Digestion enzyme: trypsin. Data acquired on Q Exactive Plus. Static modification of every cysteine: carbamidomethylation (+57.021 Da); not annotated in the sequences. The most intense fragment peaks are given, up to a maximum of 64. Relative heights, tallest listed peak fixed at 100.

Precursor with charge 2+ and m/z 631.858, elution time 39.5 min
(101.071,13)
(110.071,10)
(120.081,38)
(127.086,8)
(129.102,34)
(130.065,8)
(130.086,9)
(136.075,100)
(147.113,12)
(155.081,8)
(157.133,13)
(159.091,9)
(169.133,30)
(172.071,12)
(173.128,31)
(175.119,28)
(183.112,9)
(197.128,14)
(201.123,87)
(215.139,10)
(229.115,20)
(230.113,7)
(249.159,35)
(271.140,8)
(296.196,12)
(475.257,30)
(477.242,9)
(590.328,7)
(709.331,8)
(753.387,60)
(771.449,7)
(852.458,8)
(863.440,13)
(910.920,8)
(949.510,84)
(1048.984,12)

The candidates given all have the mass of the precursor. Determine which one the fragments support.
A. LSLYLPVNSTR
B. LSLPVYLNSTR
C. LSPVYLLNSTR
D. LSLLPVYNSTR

B fits best. Number of matched b and y ions: 5 for A, 8 for B, 4 for C and 5 for D.

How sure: high, 99%
Peak assignments: 136.075 (imm(Y)), 169.133 (int(PV-CO)), 173.128 (a2), 175.119 (y1), 183.112 (b2-H2O), 197.128 (int(PV)), 201.123 (b2), 296.196 (b3-H2O), 475.257 (y8^2), 477.242 (y4), 590.328 (y5), 753.387 (y6), 852.458 (y7), 949.510 (y8)